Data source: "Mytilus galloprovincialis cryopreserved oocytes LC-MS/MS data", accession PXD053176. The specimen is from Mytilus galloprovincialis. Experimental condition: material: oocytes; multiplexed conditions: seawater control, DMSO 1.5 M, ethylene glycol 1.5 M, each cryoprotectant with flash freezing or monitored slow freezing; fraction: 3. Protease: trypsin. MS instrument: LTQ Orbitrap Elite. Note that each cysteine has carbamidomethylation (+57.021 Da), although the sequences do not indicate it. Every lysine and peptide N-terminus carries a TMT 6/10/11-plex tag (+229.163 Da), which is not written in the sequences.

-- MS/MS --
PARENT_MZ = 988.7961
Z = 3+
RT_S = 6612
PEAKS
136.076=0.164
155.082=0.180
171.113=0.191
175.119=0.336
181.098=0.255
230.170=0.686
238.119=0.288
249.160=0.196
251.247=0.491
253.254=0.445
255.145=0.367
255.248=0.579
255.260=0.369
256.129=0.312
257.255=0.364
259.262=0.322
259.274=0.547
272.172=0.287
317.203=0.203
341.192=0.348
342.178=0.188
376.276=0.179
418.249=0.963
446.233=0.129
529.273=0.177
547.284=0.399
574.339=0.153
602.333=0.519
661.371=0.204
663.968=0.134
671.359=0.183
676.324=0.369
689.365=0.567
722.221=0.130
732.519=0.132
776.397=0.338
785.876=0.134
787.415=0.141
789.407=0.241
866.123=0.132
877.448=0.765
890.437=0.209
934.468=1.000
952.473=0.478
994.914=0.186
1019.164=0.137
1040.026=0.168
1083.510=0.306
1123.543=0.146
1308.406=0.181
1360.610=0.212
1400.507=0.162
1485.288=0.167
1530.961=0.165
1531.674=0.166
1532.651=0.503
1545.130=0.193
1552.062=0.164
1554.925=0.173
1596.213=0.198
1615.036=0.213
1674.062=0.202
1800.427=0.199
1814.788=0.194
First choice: STPSSSTGPTGAATGDNYMYIETSSPR [99%]
Modified residues: only the fixed ones
Error: +0.2 ppm
Bonds covered: 17 of 26
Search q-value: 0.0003
Source protein: Uncharacterized protein (MGAL_10B013252, A0A8B6GPB5)
Protein's organism: Mytilus galloprovincialis
Precursor neutral mass: 2963.366 Da
Stretches of unproven order: P3-S4, P9-T14, G15-D16, N17-Y18
Annotation:
* 934.468 = b8
* 418.249 = b2
* 877.448 = b7
* 230.170 = intact tag
* 689.365 = b5
* 602.333 = b4
* 1532.651 = y13
* 952.473 = y8
* 547.284 = y5
* 676.324 = y6
* 255.145 = y2-17
* 341.192 = y3-18
* 776.397 = b6
* 175.119 = y1
* 256.129 = internal TGP
* 1083.510 = y9
* 238.119 = internal TGP-18
* 272.172 = y2
* 789.407 = y7
* 1360.610 = y11
* 661.371 = a5
* 317.203 = b1
* 1814.788 = y17-18
* 342.178 = y3-17
* 671.359 = b5-18
* 155.082 = internal GP
* 529.273 = y5-18
* 136.076 = imm Y
* 574.339 = a4
* 446.233 = y4